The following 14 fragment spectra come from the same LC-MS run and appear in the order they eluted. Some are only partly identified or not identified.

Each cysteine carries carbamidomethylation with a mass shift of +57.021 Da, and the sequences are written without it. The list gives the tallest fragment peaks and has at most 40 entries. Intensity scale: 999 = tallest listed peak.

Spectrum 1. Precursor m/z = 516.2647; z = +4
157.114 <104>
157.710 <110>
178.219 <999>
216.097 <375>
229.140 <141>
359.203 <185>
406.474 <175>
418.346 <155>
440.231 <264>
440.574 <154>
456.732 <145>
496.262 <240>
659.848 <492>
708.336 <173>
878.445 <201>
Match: SQLANTEPTK[GG]GLPDHPSR, probable
PTMs: a diglycine remnant of ubiquitin on K10
Molecular formula: C86H140N28O31
Mass error: +2.8 ppm
Intensity explained: 49%
Source protein: Hypoxia-inducible lipid droplet-associated protein (HILPDA, Q9Y5L2)
Stretches of unproven order: S1-Q2, L3-E7, P8-K10, G11-L12, P13-D14, P16-R18
Peaks accounted for:
157.114 <104> = ?
157.710 <110> = ?
178.219 <999> = ?
216.097 <375> = b2
229.140 <141> = ?
359.203 <185> = y3
406.474 <175> = ?
418.346 <155> = ?
440.231 <264> = y11^3
440.574 <154> = ?
456.732 <145> = ?
496.262 <240> = y4
659.848 <492> = y11^2
708.336 <173> = y6
878.445 <201> = y8

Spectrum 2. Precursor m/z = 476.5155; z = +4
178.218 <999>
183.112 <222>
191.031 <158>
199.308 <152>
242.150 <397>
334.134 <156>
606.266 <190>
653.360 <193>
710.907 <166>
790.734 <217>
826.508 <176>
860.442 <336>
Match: LQVEQAPHSSPGAK[GG]LVK, possible; LQVEQAPHSSPGAKLVK[GG], unlikely
Localization is not certain.
Peaks accounted for (top candidate):
178.218 <999> = ?
183.112 <222> = ?
191.031 <158> = ?
199.308 <152> = ?
242.150 <397> = b2
334.134 <156> = ?
606.266 <190> = ?
653.360 <193> = y12^2
710.907 <166> = ?
790.734 <217> = ?
826.508 <176> = y7
860.442 <336> = ?

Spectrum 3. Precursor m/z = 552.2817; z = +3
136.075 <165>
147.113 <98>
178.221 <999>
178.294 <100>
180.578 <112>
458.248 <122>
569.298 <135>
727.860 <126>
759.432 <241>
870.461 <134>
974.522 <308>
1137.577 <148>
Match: LSSETYSQAK[GG]DLAK, probable
PTMs: a diglycine remnant of ubiquitin on K10
Molecular formula: C70H115N19O27
Mass error: +1.4 ppm
Intensity explained: 50%
Source protein: RNA cytosine C(5)-methyltransferase NSUN2 (NSUN2, Q08J23)
Stretches of unproven order: L1-S2, S3-T5, S7-Q8, A9-A13
Peaks accounted for:
136.075 <165> = imm. Y
147.113 <98> = y1
178.221 <999> = ?
178.294 <100> = ?
180.578 <112> = ?
458.248 <122> = ?
569.298 <135> = y9^2
727.860 <126> = y12^2
759.432 <241> = y6
870.461 <134> = y7-NH3
974.522 <308> = y8
1137.577 <148> = y9

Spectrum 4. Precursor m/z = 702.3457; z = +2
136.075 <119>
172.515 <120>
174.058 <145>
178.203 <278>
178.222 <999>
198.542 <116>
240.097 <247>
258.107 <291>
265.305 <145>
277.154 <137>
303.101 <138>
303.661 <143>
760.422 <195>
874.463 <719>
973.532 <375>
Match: [Acetyl]-MEQVNELK[GG]EK, likely; [Acetyl]-MEQVNELKEK[GG], unlikely
Localization is not certain.
Source protein: Stress-induced-phosphoprotein 1 (STIP1, P31948)
Peaks accounted for (top candidate):
136.075 <119> = ?
172.515 <120> = ?
174.058 <145> = b1
178.203 <278> = ?
178.222 <999> = ?
198.542 <116> = ?
240.097 <247> = ?
258.107 <291> = ?
265.305 <145> = ?
277.154 <137> = ?
303.101 <138> = b2
303.661 <143> = ?
760.422 <195> = y5
874.463 <719> = y6
973.532 <375> = y7

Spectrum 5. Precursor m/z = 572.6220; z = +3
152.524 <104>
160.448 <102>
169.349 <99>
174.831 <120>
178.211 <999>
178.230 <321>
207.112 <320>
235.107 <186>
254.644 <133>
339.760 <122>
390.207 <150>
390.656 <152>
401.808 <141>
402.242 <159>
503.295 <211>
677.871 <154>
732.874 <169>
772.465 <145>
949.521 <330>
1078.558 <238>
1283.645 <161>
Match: YAQAGFEGFK[GG]TLNR, probable
PTMs: a diglycine remnant of ubiquitin on K10
Molecular formula: C77H114N22O23
Mass error: +0.8 ppm
Intensity explained: 36%
Source protein: U5 small nuclear ribonucleoprotein 200 kDa helicase (SNRNP200, O75643)
Stretches of unproven order: Y1-A2, Q3-F6, G8-K10, L12-R14
Peaks accounted for:
152.524 <104> = ?
160.448 <102> = ?
169.349 <99> = ?
174.831 <120> = ?
178.211 <999> = ?
178.230 <321> = ?
207.112 <320> = a2
235.107 <186> = b2
254.644 <133> = ?
339.760 <122> = ?
390.207 <150> = ?
390.656 <152> = ?
401.808 <141> = ?
402.242 <159> = y3
503.295 <211> = y4
677.871 <154> = ?
732.874 <169> = y12-NH3^2
772.465 <145> = ?
949.521 <330> = y7
1078.558 <238> = y8
1283.645 <161> = ?

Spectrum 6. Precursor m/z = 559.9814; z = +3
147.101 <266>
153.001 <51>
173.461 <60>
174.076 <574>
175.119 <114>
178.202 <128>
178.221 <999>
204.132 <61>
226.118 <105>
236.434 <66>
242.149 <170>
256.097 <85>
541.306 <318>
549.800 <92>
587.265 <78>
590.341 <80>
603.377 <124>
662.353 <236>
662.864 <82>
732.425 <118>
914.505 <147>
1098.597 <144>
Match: LQLPGAPSPLEK[GG]ASR, probable
PTMs: a diglycine remnant of ubiquitin on K12
Molecular formula: C73H124N22O23
Mass error: +0.8 ppm
Intensity explained: 25%
Source protein: Proline-rich protein 14 (PRR14, Q9BWN1)
Stretches of unproven order: L1-Q2, P4-A6, P7-S8, P9-S14
Peaks accounted for:
147.101 <266> = ?
153.001 <51> = ?
173.461 <60> = ?
174.076 <574> = ?
175.119 <114> = y1
178.202 <128> = ?
178.221 <999> = ?
204.132 <61> = ?
226.118 <105> = internal PGA
236.434 <66> = ?
242.149 <170> = b2
256.097 <85> = ?
541.306 <318> = ?
549.800 <92> = y9^2
587.265 <78> = ?
590.341 <80> = ?
603.377 <124> = ?
662.353 <236> = y12^2
662.864 <82> = ?
732.425 <118> = ?
914.505 <147> = y7
1098.597 <144> = y9

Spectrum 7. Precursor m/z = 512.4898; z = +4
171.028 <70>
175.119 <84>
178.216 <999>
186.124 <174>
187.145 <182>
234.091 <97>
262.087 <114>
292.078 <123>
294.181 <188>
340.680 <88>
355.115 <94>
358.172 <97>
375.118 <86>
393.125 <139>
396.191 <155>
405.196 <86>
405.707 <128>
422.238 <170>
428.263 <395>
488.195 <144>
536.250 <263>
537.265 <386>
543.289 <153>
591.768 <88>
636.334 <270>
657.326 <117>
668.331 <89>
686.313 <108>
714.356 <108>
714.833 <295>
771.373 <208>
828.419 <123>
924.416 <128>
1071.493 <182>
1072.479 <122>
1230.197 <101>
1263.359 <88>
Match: MCTLIDK[GG]FDEHDGPVR, confident
PTMs: a diglycine remnant of ubiquitin on K7
Molecular formula: C86H135N25O29S2
Mass error: +0.1 ppm
Intensity explained: 49%
Source protein: Coatomer subunit alpha (COPA, P53621)
Stretches of unproven order: M1-C2, P14-V15
Peaks accounted for:
171.028 <70> = ?
175.119 <84> = y1
178.216 <999> = ?
186.124 <174> = y3^2
187.145 <182> = ?
234.091 <97> = internal CT-CO
262.087 <114> = internal CT
292.078 <123> = b2
294.181 <188> = ?
340.680 <88> = y6^2
355.115 <94> = ?
358.172 <97> = internal DK[GG]
375.118 <86> = b3-H2O
393.125 <139> = b3
396.191 <155> = y7-H2O^2
405.196 <86> = y7^2
405.707 <128> = ?
422.238 <170> = ?
428.263 <395> = y4
488.195 <144> = b4-H2O
536.250 <263> = y9^2
537.265 <386> = ?
543.289 <153> = y5
591.768 <88> = ?
636.334 <270> = ?
657.326 <117> = y10^2
668.331 <89> = ?
686.313 <108> = ?
714.356 <108> = ?
714.833 <295> = y11^2
771.373 <208> = y12^2
828.419 <123> = ?
924.416 <128> = y8
1071.493 <182> = y9
1072.479 <122> = ?
1230.197 <101> = ?
1263.359 <88> = ?

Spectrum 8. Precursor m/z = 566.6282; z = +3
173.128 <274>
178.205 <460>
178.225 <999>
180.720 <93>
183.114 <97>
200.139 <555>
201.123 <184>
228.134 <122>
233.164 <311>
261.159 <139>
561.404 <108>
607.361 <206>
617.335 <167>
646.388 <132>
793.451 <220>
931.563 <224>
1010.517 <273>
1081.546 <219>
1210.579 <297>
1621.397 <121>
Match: NLFIEAGCSVK[GG]AFK, confident
PTMs: a diglycine remnant of ubiquitin on K11
Molecular formula: C76H120N20O22S
Mass error: +1.2 ppm
Intensity explained: 50%
Source protein: Polypyrimidine tract-binding protein 3 (PTBP3, O95758)
Stretches of unproven order: N1-L2, F3-I4, G7-C8, S9-V10, A12-K14
Peaks accounted for:
173.128 <274> = ?
178.205 <460> = ?
178.225 <999> = ?
180.720 <93> = ?
183.114 <97> = y3^2
200.139 <555> = a2
201.123 <184> = ?
228.134 <122> = b2
233.164 <311> = internal LF-CO
261.159 <139> = internal LF
561.404 <108> = ?
607.361 <206> = y4
617.335 <167> = b5
646.388 <132> = ?
793.451 <220> = y6
931.563 <224> = ?
1010.517 <273> = y8
1081.546 <219> = y9
1210.579 <297> = y10
1621.397 <121> = ?

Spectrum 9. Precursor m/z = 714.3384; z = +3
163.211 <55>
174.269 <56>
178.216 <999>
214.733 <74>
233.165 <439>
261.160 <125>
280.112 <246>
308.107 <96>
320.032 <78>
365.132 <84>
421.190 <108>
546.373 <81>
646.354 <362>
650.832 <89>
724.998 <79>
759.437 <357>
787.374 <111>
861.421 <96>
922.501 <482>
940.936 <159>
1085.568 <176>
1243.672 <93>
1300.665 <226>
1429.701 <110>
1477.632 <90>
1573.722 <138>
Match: FLCFGSEGGTYYIK[GG]EQK, confident
PTMs: a diglycine remnant of ubiquitin on K14
Molecular formula: C97H141N23O30S
Mass error: -0.1 ppm
Intensity explained: 63%
Source protein: RNA-binding protein RO60 (RO60, P10155)
Stretches of unproven order: F1-L2, G5-S6, G8-T10, K14-K17
Peaks accounted for:
163.211 <55> = ?
174.269 <56> = ?
178.216 <999> = ?
214.733 <74> = ?
233.165 <439> = a2
261.160 <125> = b2
280.112 <246> = internal CF-CO
308.107 <96> = internal CF
320.032 <78> = ?
365.132 <84> = ?
421.190 <108> = b3
546.373 <81> = ?
646.354 <362> = y4
650.832 <89> = y10^2
724.998 <79> = ?
759.437 <357> = y5
787.374 <111> = y13^2
861.421 <96> = ?
922.501 <482> = y6
940.936 <159> = y15^2
1085.568 <176> = y7
1243.672 <93> = ?
1300.665 <226> = y10
1429.701 <110> = y11
1477.632 <90> = b13-H2O
1573.722 <138> = ?

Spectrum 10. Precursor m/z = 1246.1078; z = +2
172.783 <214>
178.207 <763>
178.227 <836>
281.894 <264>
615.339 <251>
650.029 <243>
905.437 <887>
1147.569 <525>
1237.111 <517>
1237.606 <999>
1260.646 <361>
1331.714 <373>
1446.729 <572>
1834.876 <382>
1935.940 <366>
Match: QVQSLTCEVDALK[GG]GTNESLER, probable
PTMs: a diglycine remnant of ubiquitin on K13
Molecular formula: C101H171N31O40S
Mass error: -0.4 ppm
Intensity explained: 66%
Source protein: Vimentin (VIM, P08670)
Stretches of unproven order: Q1-L5, C7-V9, G14-R21
Peaks accounted for:
172.783 <214> = ?
178.207 <763> = ?
178.227 <836> = ?
281.894 <264> = ?
615.339 <251> = ?
650.029 <243> = ?
905.437 <887> = y8
1147.569 <525> = y9
1237.111 <517> = precursor-H2O^2
1237.606 <999> = precursor-NH3^2
1260.646 <361> = y10
1331.714 <373> = y11
1446.729 <572> = y12
1834.876 <382> = y15
1935.940 <366> = y16

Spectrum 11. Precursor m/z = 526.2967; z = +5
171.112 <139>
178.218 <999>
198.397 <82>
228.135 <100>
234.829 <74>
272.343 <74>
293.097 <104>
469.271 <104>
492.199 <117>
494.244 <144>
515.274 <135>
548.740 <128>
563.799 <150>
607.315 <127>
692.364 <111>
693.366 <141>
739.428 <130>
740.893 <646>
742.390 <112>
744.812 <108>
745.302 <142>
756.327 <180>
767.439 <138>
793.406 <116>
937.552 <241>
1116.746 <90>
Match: VALEGLRPTIPPGISPHVCK[GG]LMK, likely; VALEGLRPTIPPGISPHVCKLMK[GG], unlikely
Localization is not certain.
Source protein: Scaffold protein ILK (ILK, Q13418)
Peaks accounted for (top candidate):
171.112 <139> = b2
178.218 <999> = ?
198.397 <82> = ?
228.135 <100> = ?
234.829 <74> = ?
272.343 <74> = ?
293.097 <104> = ?
469.271 <104> = b9^2
492.199 <117> = ?
494.244 <144> = ?
515.274 <135> = y7^2
548.740 <128> = ?
563.799 <150> = y8^2
607.315 <127> = y9^2
692.364 <111> = y11^2
693.366 <141> = ?
739.428 <130> = ?
740.893 <646> = y12^2
742.390 <112> = ?
744.812 <108> = ?
745.302 <142> = ?
756.327 <180> = ?
767.439 <138> = ?
793.406 <116> = y5
937.552 <241> = b9
1116.746 <90> = ?

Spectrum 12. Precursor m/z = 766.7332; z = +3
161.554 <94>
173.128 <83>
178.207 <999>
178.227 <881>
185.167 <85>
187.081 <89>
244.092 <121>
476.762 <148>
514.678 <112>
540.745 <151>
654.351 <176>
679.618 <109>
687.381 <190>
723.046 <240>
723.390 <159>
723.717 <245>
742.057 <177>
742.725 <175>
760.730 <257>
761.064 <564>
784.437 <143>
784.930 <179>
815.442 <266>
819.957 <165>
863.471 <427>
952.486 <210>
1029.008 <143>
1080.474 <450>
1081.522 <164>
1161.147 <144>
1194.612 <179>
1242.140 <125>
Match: QDSK[GG]SALFLLEHQADINVR, confident
PTMs: a diglycine remnant of ubiquitin on K4
Molecular formula: C99H160N30O33
Mass error: +0.6 ppm
Intensity explained: 37%
Source protein: Rabankyrin-5 (ANKFY1, Q9P2R3)
Stretches of unproven order: Q1-D2, S3-K4, L7-F8, A14-R19
Peaks accounted for:
161.554 <94> = ?
173.128 <83> = ?
178.207 <999> = ?
178.227 <881> = ?
185.167 <85> = ?
187.081 <89> = ?
244.092 <121> = b2
476.762 <148> = ?
514.678 <112> = ?
540.745 <151> = ?
654.351 <176> = y11^2
679.618 <109> = ?
687.381 <190> = y6
723.046 <240> = ?
723.390 <159> = ?
723.717 <245> = ?
742.057 <177> = ?
742.725 <175> = ?
760.730 <257> = precursor-H2O^3
761.064 <564> = precursor-NH3^3
784.437 <143> = y13^2
784.930 <179> = ?
815.442 <266> = y7
819.957 <165> = y14^2
863.471 <427> = y15^2
952.486 <210> = y8
1029.008 <143> = ?
1080.474 <450> = ?
1081.522 <164> = y9
1161.147 <144> = ?
1194.612 <179> = y10
1242.140 <125> = ?

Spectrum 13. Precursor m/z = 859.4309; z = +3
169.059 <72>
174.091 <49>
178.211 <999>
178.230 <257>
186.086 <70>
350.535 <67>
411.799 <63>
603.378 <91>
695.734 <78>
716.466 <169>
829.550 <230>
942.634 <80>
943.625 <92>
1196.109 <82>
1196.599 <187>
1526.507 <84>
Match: GQFNFDHPDAFDNELILK[GG]TLK, probable
PTMs: a diglycine remnant of ubiquitin on K18
Molecular formula: C117H174N30O36
Mass error: +0.1 ppm
Intensity explained: 30%
Source protein: Uridine-cytidine kinase 2 (UCK2, Q9BZX2)
Stretches of unproven order: G1-Q2, F3-E14, K18-K21
Peaks accounted for:
169.059 <72> = b2-NH3
174.091 <49> = ?
178.211 <999> = ?
178.230 <257> = ?
186.086 <70> = b2
350.535 <67> = ?
411.799 <63> = ?
603.378 <91> = y4
695.734 <78> = ?
716.466 <169> = y5
829.550 <230> = y6
942.634 <80> = y7
943.625 <92> = ?
1196.109 <82> = y19^2
1196.599 <187> = ?
1526.507 <84> = ?

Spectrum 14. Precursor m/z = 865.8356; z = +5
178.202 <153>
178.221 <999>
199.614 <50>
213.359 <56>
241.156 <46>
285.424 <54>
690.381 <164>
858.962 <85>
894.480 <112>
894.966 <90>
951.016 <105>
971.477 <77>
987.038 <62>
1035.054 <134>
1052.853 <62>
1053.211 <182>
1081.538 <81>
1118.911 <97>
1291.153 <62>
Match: VKDPTEEATPTPFGK[GG]DQDWPALAVDLAHHLQVSEDVVR, possible; VK[GG]DPTEEATPTPFGKDQDWPALAVDLAHHLQVSEDVVR, unlikely
Localization is not certain.
Peaks accounted for (top candidate):
178.202 <153> = ?
178.221 <999> = ?
199.614 <50> = ?
213.359 <56> = ?
241.156 <46> = ?
285.424 <54> = ?
690.381 <164> = y19^3
858.962 <85> = y15^2
894.480 <112> = y16^2
894.966 <90> = ?
951.016 <105> = y17^2
971.477 <77> = b9
987.038 <62> = ?
1035.054 <134> = y19^2
1052.853 <62> = ?
1053.211 <182> = ?
1081.538 <81> = ?
1118.911 <97> = y29^3
1291.153 <62> = ?

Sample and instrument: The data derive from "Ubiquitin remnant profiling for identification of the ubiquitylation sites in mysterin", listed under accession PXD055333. The sample is from Homo sapiens. HEK293T lysates trypsin-digested; K-ε-GG ubiquitin remnant peptides enriched (PTMScan kit); EASY-nLC 1200 C18 120-min gradient; Orbitrap Fusion Lumos DDA, HCD 30%. Conditions of this sample: strain: HEK293T; material: cells; genotype: mysterin RING finger and RZ finger mutant (H4014N/H4509A) overexpression; extract: K-ε-GG ubiquitin remnant peptide enrichment. The peptides come from proteins digested with trypsin. Instrument: Orbitrap Fusion Lumos (fragmentation by HCD).